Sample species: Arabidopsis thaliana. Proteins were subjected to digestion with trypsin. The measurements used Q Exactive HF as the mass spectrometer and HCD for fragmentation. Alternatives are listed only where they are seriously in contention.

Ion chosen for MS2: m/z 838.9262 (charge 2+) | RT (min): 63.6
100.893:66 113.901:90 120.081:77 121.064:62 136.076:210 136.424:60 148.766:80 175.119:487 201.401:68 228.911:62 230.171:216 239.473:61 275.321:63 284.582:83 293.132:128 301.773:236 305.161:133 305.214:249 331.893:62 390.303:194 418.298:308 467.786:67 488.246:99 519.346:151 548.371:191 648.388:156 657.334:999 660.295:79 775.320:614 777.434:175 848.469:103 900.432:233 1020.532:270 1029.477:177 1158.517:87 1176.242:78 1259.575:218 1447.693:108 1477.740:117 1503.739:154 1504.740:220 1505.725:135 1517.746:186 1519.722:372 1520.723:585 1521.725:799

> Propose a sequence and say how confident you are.
[TMTpro]-LTEEAGDYTAFR (prob. 0.99)

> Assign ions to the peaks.
imm F at 120.081 | imm Y at 136.076 | y1 at 175.119 | y2-NH3 at 305.161 | whole tag at 305.214 | a1 at 390.303 | b1 at 418.298 | b2 at 519.346 | b3 at 648.388 | y5 at 657.334 | b4 at 777.434 | b5 at 848.469 | y8 at 900.432 | b7 at 1020.532 | y9 at 1029.477 | y10 at 1158.517 | y11 at 1259.575

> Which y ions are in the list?
y1, y5, y8, y9, y10 and y11.

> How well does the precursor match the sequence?
Calculated m/z: 838.9262; error: 0.0 ppm.